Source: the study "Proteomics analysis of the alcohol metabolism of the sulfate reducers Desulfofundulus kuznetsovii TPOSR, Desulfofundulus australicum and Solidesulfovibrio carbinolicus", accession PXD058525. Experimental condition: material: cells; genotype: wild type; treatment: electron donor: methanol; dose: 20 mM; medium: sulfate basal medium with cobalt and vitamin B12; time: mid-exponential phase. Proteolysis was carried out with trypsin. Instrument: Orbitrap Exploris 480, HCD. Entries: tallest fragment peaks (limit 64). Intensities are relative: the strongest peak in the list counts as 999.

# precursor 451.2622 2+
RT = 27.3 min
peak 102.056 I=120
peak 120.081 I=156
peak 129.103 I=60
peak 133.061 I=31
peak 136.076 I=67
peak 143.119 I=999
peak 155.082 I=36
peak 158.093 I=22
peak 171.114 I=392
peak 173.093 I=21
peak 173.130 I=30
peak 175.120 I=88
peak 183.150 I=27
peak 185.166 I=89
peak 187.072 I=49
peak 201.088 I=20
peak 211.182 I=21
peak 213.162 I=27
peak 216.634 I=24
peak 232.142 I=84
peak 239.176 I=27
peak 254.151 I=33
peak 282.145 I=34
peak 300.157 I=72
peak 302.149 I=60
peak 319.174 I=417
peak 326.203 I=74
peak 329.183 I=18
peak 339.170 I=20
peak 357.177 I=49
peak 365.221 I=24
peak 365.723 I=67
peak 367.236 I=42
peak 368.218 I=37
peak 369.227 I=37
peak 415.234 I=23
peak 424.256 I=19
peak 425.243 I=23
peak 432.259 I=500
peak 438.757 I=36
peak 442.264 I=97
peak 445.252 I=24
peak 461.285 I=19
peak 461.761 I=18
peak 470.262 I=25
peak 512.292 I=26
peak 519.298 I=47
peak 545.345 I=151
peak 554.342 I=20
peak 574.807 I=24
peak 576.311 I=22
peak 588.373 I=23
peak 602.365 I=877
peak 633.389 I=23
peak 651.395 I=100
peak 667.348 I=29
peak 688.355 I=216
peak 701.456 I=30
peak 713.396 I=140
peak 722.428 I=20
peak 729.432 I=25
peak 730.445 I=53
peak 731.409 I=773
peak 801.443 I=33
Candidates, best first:
1. GLEGLISGR (confidence 0.99)
Calculated mass: 900.5029 Da | Backbone bonds with an ion: 7 of 8 | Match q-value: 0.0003 | Protein match: 1-(5-phosphoribosyl)-5-[(5-phosphoribosylamino)methylideneamino] imidazole-4-carboxamide isomerase (hisA, A0A4P6HKC4) | Observed mass: 900.510 Da | Order not fixed by the main ion series: G1-L2
Identified fragments: 175.120: y1 +R; 232.142: y2 +G; 319.174: y3 +S; 432.259: y4 +I; 216.634: y4²⁺; 545.345: y5 +L; 602.365: y6 +G; 731.409: y7 +E; 171.114: b2 +GL; 300.157: b3 +E; 357.177: b4 +G; 470.262: b5 +L; 158.093: y1-NH3; 302.149: y3-NH3; 415.234: y4-NH3; 713.396: y7-H2O; 282.145: b3-H2O; 339.170: b4-H2O; 143.119: a2; 329.183: a4; 187.072: internal EG; 102.056: immonium E